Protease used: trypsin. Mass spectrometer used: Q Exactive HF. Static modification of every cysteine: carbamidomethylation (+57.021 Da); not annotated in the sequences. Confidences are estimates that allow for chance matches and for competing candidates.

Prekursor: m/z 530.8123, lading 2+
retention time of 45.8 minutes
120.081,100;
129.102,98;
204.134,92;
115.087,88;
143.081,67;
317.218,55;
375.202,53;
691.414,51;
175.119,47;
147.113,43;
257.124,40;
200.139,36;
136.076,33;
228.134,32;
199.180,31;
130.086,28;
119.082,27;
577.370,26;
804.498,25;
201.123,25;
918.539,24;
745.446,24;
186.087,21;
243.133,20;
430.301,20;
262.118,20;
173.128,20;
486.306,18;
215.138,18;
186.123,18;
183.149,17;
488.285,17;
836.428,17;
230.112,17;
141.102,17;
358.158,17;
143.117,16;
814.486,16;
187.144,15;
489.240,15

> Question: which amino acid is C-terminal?
Lysine, i.e. K.

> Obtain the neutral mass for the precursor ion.
The value is 1059.610 Da, the product of (m/z − 1.00728) and 2.

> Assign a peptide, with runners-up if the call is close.
- AANLNFIIGK	99%

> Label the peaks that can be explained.
115.09: a2; 120.08: immonium F; 129.10: y1-H2O; 130.09: y1-NH3; 143.08: b2; 147.11: y1; 186.09: internal AN; 186.12: y2-H2O; 200.14: internal NL-CO; 204.13: y2; 228.13: internal NL; 257.12: b3; 262.12: internal NF; 317.22: y3; 375.20: internal LNF; 430.30: y4; 488.29: internal LNFI; 577.37: y5; 691.41: y6; 804.50: y7; 918.54: y8

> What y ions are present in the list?
y1, y2, y3, y4, y5, y6, y7 and y8.

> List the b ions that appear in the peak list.
b2 and b3.

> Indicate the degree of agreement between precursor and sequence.
Error in ppm: +2.2 (calculated m/z 530.8111).